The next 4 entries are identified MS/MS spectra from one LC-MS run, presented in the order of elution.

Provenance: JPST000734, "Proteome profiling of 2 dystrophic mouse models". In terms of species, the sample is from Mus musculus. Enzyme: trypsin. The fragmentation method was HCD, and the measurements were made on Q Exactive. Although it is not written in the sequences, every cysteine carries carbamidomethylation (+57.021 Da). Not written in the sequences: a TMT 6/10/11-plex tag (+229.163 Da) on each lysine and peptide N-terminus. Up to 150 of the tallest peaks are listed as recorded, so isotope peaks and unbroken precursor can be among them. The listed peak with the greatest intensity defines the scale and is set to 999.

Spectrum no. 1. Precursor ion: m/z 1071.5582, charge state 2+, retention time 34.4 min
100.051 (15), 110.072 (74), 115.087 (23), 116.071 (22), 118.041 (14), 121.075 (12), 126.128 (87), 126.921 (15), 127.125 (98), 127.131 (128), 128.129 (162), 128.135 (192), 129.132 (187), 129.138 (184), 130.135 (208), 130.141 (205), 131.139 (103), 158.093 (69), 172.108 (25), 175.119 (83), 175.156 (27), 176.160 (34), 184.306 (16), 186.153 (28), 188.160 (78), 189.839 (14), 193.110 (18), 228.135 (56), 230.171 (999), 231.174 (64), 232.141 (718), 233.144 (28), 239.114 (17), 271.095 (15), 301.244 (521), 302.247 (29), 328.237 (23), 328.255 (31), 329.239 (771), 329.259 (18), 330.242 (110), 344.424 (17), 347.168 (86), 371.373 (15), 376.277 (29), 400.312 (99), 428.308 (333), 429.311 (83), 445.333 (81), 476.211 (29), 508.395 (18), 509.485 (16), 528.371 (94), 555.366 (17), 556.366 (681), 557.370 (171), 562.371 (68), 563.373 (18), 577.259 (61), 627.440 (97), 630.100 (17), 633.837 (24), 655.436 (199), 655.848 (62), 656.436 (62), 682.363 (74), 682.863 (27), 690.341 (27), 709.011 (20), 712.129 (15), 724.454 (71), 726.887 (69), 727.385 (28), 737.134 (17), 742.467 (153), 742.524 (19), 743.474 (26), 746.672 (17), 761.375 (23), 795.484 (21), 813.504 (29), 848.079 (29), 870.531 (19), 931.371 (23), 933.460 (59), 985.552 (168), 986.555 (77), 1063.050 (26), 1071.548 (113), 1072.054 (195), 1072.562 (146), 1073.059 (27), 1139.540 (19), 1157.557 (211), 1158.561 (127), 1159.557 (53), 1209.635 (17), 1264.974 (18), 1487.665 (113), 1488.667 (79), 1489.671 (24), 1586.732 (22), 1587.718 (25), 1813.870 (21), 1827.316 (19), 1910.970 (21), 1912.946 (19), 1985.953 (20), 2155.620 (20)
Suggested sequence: VVQVSAGDSHTAALTEDGR (0.99)
Elemental formula: C86[13C]4H149N26[15N]O33
Protein match: Regulator of chromosome condensation (Rcc1, Q8VE37)
Position in protein: 121-139
Measured neutral mass: 2141.102 Da
Residues whose order the peaks leave open: S9-H10
Fragment ions: {"110.072": "imm. H", "126.128": "reporter ion", "127.125": "reporter ion", "127.131": "reporter ion", "128.129": "reporter ion", "128.135": "reporter ion", "129.132": "reporter ion", "129.138": "reporter ion", "130.135": "reporter ion", "130.141": "reporter ion", "131.139": "reporter ion", "158.093": "y1-NH3", "175.119": "y1", "228.135": "internal VQ", "230.171": "tag ion", "231.174": "tag ion isotope", "232.141": "y2", "233.144": "y2 isotope", "239.114": "internal HT", "301.244": "a1", "302.247": "a1 isotope", "329.239": "b1", "330.242": "b1 isotope", "347.168": "y3", "400.312": "a2", "428.308": "b2", "429.311": "b2 isotope", "476.211": "y4", "528.371": "a3", "556.366": "b3", "557.370": "b3 isotope", "577.259": "y5", "627.440": "a4", "655.436": "b4", "655.848": "b11++", "656.436": "b4 isotope", "682.363": "b12-H2O++", "682.863": "b12-H2O++ isotope", "690.341": "y6", "724.454": "b5-H2O", "726.887": "b13++", "727.385": "b13++ isotope", "742.467": "b5", "743.474": "b5 isotope", "761.375": "y7", "813.504": "b6", "870.531": "b7", "933.460": "y9", "985.552": "b8", "986.555": "b8 isotope", "1063.050": "p-NH3++", "1071.548": "p++", "1072.054": "p++ isotope", "1072.562": "p++ 2nd isotope", "1073.059": "p++ 3rd isotope", "1139.540": "y11-H2O", "1157.557": "y11", "1158.561": "y11 isotope", "1159.557": "y11 2nd isotope", "1209.635": "b10", "1487.665": "y15", "1488.667": "y15 isotope", "1489.671": "y15 2nd isotope", "1586.732": "y16", "1813.870": "y18", "1910.970": "b17"}

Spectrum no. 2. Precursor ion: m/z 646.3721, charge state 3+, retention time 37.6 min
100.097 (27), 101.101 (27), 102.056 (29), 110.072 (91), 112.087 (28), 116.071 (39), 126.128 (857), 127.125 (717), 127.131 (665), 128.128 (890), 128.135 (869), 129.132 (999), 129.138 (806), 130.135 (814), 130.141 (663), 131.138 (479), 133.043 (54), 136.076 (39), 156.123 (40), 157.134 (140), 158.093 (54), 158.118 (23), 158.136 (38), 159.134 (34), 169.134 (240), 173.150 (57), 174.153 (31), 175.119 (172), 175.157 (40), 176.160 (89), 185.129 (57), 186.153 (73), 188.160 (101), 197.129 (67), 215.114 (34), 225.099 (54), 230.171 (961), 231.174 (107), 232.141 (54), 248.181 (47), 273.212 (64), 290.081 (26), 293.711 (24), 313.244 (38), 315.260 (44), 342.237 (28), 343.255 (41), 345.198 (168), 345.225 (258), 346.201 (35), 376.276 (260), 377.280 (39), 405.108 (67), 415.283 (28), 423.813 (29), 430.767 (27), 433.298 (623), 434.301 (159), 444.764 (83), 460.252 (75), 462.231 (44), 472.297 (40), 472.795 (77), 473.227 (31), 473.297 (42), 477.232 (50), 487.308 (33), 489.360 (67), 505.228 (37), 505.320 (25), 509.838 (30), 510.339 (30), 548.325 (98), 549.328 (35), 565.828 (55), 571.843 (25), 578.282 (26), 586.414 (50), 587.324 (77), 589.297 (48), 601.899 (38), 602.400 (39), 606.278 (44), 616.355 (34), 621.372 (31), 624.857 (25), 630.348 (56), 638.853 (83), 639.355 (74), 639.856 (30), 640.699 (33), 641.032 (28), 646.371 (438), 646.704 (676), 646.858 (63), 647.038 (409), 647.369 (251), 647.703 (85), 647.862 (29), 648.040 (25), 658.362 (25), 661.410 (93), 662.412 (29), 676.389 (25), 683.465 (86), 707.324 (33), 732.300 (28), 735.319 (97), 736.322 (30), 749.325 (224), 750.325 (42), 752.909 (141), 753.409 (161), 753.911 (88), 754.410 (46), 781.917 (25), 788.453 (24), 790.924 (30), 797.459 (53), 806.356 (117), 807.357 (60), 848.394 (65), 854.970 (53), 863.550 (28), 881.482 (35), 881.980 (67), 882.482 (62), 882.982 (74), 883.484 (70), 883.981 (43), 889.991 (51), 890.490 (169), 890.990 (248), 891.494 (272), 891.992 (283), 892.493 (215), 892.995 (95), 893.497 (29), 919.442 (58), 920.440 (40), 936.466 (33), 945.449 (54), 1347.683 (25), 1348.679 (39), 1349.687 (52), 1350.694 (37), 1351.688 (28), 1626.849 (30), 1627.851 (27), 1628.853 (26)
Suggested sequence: DCTEALKLDGK (0.99)
Elemental formula: C75[13C]12H148N17[15N]3O26S
Protein match: Mitochondrial import receptor subunit TOM34 (Tomm34, Q9CYG7)
Position in protein: 249-259
Measured neutral mass: 1936.094 Da
Residues whose order the peaks leave open: none
Fragment ions: {"102.056": "imm. E", "126.128": "reporter ion", "127.125": "reporter ion", "127.131": "reporter ion", "128.128": "reporter ion", "128.135": "reporter ion", "129.132": "reporter ion", "129.138": "reporter ion", "130.135": "reporter ion", "130.141": "reporter ion", "131.138": "reporter ion", "133.043": "imm. C(cam)", "230.171": "tag ion", "231.174": "tag ion isotope", "345.198": "b1", "346.201": "b1 isotope", "376.276": "y1", "377.280": "y1 isotope", "433.298": "y2", "434.301": "y2 isotope", "477.232": "a2", "505.228": "b2", "509.838": "y5++", "510.339": "y5++ isotope", "548.325": "y3", "549.328": "y3 isotope", "578.282": "a3", "601.899": "y7++", "602.400": "y7++ isotope", "606.278": "b3", "638.853": "b7++", "639.355": "b7++ isotope", "639.856": "b7++ 2nd isotope", "640.699": "p-NH3+++", "641.032": "p-NH3+++ isotope", "646.371": "p+++", "646.704": "p+++ isotope", "647.038": "p+++ 2nd isotope", "647.369": "p+++ 3rd isotope", "661.410": "y4", "662.412": "y4 isotope", "707.324": "a4", "735.319": "b4", "736.322": "b4 isotope", "752.909": "b9++", "753.409": "b9++ isotope", "753.911": "b9++ 2nd isotope", "754.410": "b9++ 3rd isotope", "788.453": "y10-NH3++", "806.356": "b5", "807.357": "b5 isotope", "919.442": "b6", "920.440": "b6 isotope"}

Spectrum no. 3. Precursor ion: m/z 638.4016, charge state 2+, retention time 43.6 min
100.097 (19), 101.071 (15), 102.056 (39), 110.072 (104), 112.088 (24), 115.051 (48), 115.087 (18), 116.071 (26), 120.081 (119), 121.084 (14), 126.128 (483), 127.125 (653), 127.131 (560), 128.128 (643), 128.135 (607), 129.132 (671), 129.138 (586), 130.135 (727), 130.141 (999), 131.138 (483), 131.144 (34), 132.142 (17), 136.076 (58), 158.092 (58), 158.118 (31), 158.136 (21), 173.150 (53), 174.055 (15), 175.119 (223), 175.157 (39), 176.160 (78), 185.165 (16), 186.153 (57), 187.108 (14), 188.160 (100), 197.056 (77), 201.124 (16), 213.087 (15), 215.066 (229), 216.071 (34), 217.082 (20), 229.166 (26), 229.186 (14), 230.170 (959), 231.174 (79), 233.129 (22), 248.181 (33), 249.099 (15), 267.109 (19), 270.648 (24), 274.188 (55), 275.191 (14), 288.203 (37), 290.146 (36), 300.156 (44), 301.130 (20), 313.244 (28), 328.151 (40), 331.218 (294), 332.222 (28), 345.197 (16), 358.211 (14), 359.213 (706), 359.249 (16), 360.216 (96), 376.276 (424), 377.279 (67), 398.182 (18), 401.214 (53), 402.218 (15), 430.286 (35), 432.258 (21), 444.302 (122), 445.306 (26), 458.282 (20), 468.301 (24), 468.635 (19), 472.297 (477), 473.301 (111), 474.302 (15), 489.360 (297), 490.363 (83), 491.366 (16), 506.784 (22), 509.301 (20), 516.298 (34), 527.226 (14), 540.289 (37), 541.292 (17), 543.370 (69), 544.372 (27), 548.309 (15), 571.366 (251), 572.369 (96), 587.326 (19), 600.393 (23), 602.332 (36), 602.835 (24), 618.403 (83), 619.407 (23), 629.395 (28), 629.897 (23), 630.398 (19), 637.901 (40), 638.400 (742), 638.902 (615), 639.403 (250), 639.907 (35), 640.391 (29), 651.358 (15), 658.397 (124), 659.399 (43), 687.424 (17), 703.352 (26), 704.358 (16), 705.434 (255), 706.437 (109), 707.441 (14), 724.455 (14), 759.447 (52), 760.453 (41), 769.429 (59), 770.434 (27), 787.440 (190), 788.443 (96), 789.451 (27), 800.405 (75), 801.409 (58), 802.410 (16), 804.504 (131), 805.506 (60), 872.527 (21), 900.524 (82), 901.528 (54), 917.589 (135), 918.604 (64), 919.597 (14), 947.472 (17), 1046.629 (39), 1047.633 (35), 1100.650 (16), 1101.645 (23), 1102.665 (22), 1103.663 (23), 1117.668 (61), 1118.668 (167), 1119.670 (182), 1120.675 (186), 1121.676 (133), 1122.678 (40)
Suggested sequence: ELVSELK (0.99)
Elemental formula: C52[13C]8H104N10[15N]2O17
Protein match: Thrombospondin-1 (Thbs1, P35441)
Position in protein: 307-313
Measured neutral mass: 1274.789 Da
Residues whose order the peaks leave open: none
Fragment ions: {"102.056": "imm. E", "126.128": "reporter ion", "127.125": "reporter ion", "127.131": "reporter ion", "128.128": "reporter ion", "128.135": "reporter ion", "129.132": "reporter ion", "129.138": "reporter ion", "130.135": "reporter ion", "130.141": "reporter ion", "131.138": "reporter ion", "131.144": "reporter ion", "132.142": "reporter ion isotope", "187.108": "internal VS", "217.082": "internal SE", "230.170": "tag ion", "231.174": "tag ion isotope", "331.218": "a1", "332.222": "a1 isotope", "359.213": "b1", "359.249": "y1-NH3", "360.216": "b1 isotope", "376.276": "y1", "377.279": "y1 isotope", "444.302": "a2", "445.306": "a2 isotope", "472.297": "b2", "473.301": "b2 isotope", "474.302": "b2 2nd isotope", "489.360": "y2", "490.363": "y2 isotope", "491.366": "y2 2nd isotope", "543.370": "a3", "544.372": "a3 isotope", "571.366": "b3", "572.369": "b3 isotope", "600.393": "y3-H2O", "618.403": "y3", "619.407": "y3 isotope", "629.395": "p-H2O++", "629.897": "p-H2O++ isotope", "630.398": "a4", "638.400": "p++", "638.902": "p++ isotope", "639.403": "p++ 2nd isotope", "639.907": "p++ 3rd isotope", "640.391": "b4-H2O", "658.397": "b4", "659.399": "b4 isotope", "687.424": "y4-H2O", "705.434": "y4", "706.437": "y4 isotope", "707.441": "y4 2nd isotope", "759.447": "a5", "760.453": "a5 isotope", "769.429": "b5-H2O", "770.434": "b5-H2O isotope", "787.440": "b5", "788.443": "b5 isotope", "789.451": "b5 2nd isotope", "804.504": "y5", "805.506": "y5 isotope", "872.527": "a6", "900.524": "b6", "901.528": "b6 isotope", "917.589": "y6"}

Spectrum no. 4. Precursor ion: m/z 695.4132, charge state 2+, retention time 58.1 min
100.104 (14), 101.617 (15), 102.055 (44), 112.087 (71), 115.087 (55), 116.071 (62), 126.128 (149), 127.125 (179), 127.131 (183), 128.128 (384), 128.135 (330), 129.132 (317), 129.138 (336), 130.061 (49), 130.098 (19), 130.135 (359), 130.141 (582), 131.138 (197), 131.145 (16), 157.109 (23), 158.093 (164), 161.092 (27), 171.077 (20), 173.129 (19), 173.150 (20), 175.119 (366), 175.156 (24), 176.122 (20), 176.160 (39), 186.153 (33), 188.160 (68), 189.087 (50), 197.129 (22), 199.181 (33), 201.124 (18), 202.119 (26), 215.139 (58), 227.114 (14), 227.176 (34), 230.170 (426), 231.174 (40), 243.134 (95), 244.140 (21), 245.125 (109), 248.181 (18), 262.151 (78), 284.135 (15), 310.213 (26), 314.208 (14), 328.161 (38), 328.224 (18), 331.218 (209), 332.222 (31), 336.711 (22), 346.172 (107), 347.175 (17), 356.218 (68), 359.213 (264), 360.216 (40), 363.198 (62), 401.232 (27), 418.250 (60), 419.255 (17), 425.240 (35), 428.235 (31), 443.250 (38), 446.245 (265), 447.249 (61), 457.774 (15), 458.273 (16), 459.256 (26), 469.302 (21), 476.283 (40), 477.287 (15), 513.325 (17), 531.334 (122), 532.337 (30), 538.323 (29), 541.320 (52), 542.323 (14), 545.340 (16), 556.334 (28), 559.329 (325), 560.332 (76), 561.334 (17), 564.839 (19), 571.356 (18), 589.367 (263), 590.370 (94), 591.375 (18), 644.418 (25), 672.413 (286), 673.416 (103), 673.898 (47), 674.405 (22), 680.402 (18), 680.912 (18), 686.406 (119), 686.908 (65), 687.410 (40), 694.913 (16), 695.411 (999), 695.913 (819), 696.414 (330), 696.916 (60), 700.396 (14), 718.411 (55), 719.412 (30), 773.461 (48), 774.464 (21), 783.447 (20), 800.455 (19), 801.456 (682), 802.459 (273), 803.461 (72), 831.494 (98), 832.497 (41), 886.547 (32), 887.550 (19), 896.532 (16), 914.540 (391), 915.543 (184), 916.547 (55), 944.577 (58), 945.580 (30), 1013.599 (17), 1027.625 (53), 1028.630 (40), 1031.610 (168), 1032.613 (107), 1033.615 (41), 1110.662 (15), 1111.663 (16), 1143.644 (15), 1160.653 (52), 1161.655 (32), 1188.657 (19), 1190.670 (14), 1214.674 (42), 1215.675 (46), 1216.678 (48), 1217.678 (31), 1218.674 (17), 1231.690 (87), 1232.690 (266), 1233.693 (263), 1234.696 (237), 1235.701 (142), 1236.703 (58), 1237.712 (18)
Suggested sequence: ESILELITSR (0.99)
Elemental formula: C58[13C]4H109N14[15N]O20
Measured neutral mass: 1388.812 Da
Residues whose order the peaks leave open: none
Fragment ions: {"102.055": "imm. E", "112.087": "imm. R-NH3", "126.128": "reporter ion", "127.125": "reporter ion", "127.131": "reporter ion", "128.128": "reporter ion", "128.135": "reporter ion", "129.132": "reporter ion", "129.138": "reporter ion", "130.135": "reporter ion", "130.141": "reporter ion", "131.138": "reporter ion", "131.145": "reporter ion", "157.109": "y1-H2O", "158.093": "y1-NH3", "161.092": "internal TS-CO", "171.077": "internal TS-H2O", "173.129": "internal SI-CO", "175.119": "y1", "176.122": "y1 isotope", "189.087": "internal TS", "197.129": "internal IT-H2O", "199.181": "internal IL-CO", "201.124": "internal SI", "215.139": "internal IT", "227.176": "internal IL", "230.170": "tag ion", "231.174": "tag ion isotope", "243.134": "internal LE", "244.140": "y2-H2O", "245.125": "y2-NH3", "262.151": "y2", "310.213": "internal LIT-H2O", "314.208": "internal SIL", "328.224": "internal LIT", "331.218": "a1", "332.222": "a1 isotope", "346.172": "y3-NH3", "347.175": "y3-NH3 isotope", "356.218": "internal ILE", "359.213": "b1", "360.216": "b1 isotope", "363.198": "y3", "418.250": "a2", "419.255": "a2 isotope", "428.235": "b2-H2O", "443.250": "internal SILE", "446.245": "b2", "447.249": "b2 isotope", "458.273": "y4-H2O", "459.256": "y4-NH3", "469.302": "internal ILEL", "476.283": "y4", "477.287": "y4 isotope", "531.334": "a3", "532.337": "a3 isotope", "541.320": "b3-H2O", "542.323": "b3-H2O isotope", "559.329": "b3", "560.332": "b3 isotope", "561.334": "b3 2nd isotope", "571.356": "y5-H2O", "589.367": "y5", "590.370": "y5 isotope", "591.375": "y5 2nd isotope", "644.418": "a4", "672.413": "b4", "673.416": "b4 isotope", "686.406": "p-H2O++", "686.908": "p-H2O++ isotope", "687.410": "p-H2O++ 2nd isotope", "695.411": "p++", "695.913": "p++ isotope", "696.414": "p++ 2nd isotope", "696.916": "p++ 3rd isotope", "700.396": "y6-H2O", "718.411": "y6", "719.412": "y6 isotope", "773.461": "a5", "774.464": "a5 isotope", "783.447": "b5-H2O", "801.456": "b5", "802.459": "b5 isotope", "803.461": "b5 2nd isotope", "831.494": "y7", "832.497": "y7 isotope", "886.547": "a6", "887.550": "a6 isotope", "896.532": "b6-H2O", "914.540": "b6", "915.543": "b6 isotope", "916.547": "b6 2nd isotope", "944.577": "y8", "945.580": "y8 isotope", "1013.599": "y9-H2O", "1027.625": "b7", "1028.630": "b7 isotope", "1031.610": "y9", "1032.613": "y9 isotope", "1033.615": "y9 2nd isotope", "1110.662": "b8-H2O", "1111.663": "b8-H2O isotope"}